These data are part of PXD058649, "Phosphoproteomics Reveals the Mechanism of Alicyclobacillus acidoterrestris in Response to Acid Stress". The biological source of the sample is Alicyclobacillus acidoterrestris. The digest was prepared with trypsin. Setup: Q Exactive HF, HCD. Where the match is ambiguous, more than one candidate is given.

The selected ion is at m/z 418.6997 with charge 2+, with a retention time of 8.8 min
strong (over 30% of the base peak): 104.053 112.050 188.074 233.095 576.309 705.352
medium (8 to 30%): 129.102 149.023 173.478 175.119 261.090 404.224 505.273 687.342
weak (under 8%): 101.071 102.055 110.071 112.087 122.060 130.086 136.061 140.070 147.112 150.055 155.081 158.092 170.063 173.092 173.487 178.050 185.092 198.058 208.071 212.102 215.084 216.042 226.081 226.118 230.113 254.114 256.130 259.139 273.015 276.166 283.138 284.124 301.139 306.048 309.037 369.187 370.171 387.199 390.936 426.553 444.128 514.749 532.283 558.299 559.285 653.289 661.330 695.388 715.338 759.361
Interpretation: MEATQTR (very strong, 99%)
Modifications: none; Molecular formula: C32H57N11O13S; Monoisotopic mass: 835.3858 Da; Intensity explained: 57%; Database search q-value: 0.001; Source protein: Large ribosomal subunit protein uL22 (rplV, T0D2Q6); Measured neutral mass: 835.385 Da; Stretches of unproven order: none
Explained peaks: 576.31 -> y5 | 705.35 -> y6 | 233.10 -> a2 | 104.05 -> immonium M | 261.09 -> b2 | 505.27 -> y4 | 175.12 -> y1 | 687.34 -> y6-H2O | 404.22 -> y3 | 259.14 -> y2-NH3 | 558.30 -> y5-H2O | 276.17 -> y2 | 230.11 -> int(TQ) | 158.09 -> y1-NH3 | 559.29 -> y5-NH3 | 155.08 -> int(AT-H2O) | 173.09 -> int(AT) | 102.06 -> immonium E | 112.09 -> immonium R-NH3 | 212.10 -> int(TQ-H2O) | 387.20 -> y3-NH3 | 101.07 -> immonium Q